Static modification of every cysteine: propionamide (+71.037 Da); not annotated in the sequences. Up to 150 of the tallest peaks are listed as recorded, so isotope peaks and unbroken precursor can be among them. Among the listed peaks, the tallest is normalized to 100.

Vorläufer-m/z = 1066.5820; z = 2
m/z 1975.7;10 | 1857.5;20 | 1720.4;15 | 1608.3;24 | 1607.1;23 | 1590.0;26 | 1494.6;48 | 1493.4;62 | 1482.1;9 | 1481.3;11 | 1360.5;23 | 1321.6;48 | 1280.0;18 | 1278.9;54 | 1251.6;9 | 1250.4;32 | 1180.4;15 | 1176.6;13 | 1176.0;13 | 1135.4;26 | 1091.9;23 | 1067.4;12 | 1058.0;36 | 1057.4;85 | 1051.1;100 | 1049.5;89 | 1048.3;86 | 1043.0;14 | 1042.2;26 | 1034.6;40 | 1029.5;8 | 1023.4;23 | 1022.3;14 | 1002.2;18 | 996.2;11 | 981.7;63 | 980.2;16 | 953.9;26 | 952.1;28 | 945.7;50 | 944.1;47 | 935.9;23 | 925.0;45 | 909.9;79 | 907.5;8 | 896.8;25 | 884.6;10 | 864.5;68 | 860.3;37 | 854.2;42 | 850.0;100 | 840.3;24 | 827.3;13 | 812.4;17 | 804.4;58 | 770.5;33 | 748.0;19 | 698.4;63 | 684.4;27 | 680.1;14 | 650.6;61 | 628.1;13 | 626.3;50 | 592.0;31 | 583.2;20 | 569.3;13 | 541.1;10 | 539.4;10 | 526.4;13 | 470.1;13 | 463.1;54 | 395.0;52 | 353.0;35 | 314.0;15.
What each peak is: b3 314.0, b5 526.4, y11 2+ 626.3, y5 650.6, y15 2+ 804.4, y16 2+ 860.3, y7 864.5, y17 2+ 909.9, b18 2+ 944.1, y18 2+ 945.7, y19 2+ 1002.2, prec-H2O 2+ 1057.4, y11 1250.4, y11 iso1 1251.6, y12 1321.6, y14 1493.4, y14 iso1 1494.6
Matches:
#1 ELAVILGDAALSDVDKIYAR (prob. 0.99)
PTMs: none; Mass error: -1.4 ppm; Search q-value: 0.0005; Source protein: V-type ATP synthase beta chain (atpB, A0A4P9C4Y7); Position in protein: 384-403

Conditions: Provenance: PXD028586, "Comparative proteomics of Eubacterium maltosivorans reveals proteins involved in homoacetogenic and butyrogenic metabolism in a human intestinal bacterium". The sample derives from Eubacterium maltosivorans. The peptides result from digestion with trypsin. The mass spectrometer used was LTQ Orbitrap, with CID as the fragmentation method. Fragments were measured at unit resolution, so match them within 0.5 m/z.